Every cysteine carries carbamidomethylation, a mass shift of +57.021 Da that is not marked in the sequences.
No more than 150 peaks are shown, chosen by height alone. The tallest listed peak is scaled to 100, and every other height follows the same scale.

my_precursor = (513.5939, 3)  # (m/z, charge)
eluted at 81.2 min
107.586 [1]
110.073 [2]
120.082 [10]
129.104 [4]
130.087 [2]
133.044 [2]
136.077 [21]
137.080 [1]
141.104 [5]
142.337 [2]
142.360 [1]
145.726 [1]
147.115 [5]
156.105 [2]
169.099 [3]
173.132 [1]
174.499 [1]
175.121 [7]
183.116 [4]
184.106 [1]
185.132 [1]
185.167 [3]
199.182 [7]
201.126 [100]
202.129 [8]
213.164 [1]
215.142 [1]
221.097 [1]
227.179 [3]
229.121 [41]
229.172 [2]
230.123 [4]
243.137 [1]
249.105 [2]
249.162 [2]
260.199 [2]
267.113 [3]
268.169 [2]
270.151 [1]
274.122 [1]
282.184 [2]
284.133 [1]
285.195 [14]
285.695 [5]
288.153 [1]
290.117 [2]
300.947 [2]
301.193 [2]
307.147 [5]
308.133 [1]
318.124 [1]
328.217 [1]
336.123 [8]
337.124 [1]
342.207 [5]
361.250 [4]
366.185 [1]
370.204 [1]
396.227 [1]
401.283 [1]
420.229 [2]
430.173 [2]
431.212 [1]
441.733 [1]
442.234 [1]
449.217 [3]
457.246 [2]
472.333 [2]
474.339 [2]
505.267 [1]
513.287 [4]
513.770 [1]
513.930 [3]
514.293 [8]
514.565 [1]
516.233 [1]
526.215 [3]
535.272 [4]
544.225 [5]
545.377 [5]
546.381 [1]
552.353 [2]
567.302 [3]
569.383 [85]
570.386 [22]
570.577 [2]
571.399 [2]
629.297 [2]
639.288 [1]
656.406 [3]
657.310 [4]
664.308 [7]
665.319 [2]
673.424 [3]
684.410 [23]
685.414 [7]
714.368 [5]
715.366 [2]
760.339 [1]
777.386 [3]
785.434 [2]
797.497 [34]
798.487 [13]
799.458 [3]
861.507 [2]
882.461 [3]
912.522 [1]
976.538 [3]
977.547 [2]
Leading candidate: EHYNIPAFFLCK
Est. probability: 0.90
Precursor error: +13.7 ppm
Share of listed intensity explained: 15%
Taxon: Homo sapiens
Annotated peaks: y1 = 147.115, y2 = 307.147, y3 = 420.229, y4 = 567.302, y5 = 714.368, y7 = 882.461, y7^2 = 441.733, b2 = 267.113, b3 = 430.173, b4 = 544.225, b5 = 657.310, y1-H2O = 129.104, y1-NH3 = 130.087, y2-NH3 = 290.117, b2-H2O = 249.105, b4-H2O = 526.215, b5-H2O = 639.288, H immonium = 110.073, F immonium = 120.082, C(cam) immonium = 133.044, Y immonium = 136.077, Y immonium 13C = 137.080, y7^2 13C = 442.234, y5 13C = 715.366

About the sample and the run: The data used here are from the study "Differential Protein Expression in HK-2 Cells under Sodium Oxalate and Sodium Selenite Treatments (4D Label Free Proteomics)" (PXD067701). The sample analysed here came from Homo sapiens. Experimental condition: strain: HK-2; material: cells. Proteins were subjected to digestion with trypsin. Measured on Q Exactive (HCD).